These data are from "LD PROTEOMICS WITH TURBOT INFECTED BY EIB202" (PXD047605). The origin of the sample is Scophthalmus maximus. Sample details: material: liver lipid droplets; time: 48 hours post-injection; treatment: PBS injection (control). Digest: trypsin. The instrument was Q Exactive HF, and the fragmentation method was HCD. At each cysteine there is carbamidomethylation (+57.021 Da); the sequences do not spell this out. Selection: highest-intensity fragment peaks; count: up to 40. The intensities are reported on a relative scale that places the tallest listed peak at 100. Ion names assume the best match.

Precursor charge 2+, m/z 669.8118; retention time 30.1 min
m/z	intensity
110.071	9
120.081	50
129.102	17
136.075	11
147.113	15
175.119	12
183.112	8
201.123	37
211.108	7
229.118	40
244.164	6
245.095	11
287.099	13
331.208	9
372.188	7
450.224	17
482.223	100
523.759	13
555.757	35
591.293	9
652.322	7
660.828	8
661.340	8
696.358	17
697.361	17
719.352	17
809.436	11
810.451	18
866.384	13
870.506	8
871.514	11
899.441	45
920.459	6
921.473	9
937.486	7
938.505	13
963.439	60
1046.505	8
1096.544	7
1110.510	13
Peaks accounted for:
y1	175.119
y3	331.208
y5	591.293
y6	719.352
y7	866.384
y8	963.439
y8^2+	482.223
y9	1110.510
y9^2+	555.757
b2	229.118
y8-CH4SO	899.441
y8-CH4SO^2+	450.224
y9-CH4SO	1046.505
y9-CH4SO^2+	523.759
b2-H2O	211.108
a2	201.123
internal PM[Oxidation]	245.095
imm(F)	120.081
Rank 1: EVFPM[Oxidation]QMEGVR (0.99)
Theoretical neutral mass: 1337.6108 Da
Mass error: -1.3 ppm
Matched intensity: 68%
Residues whose order the peaks leave open: E1-V2, M7-E8, G9-V10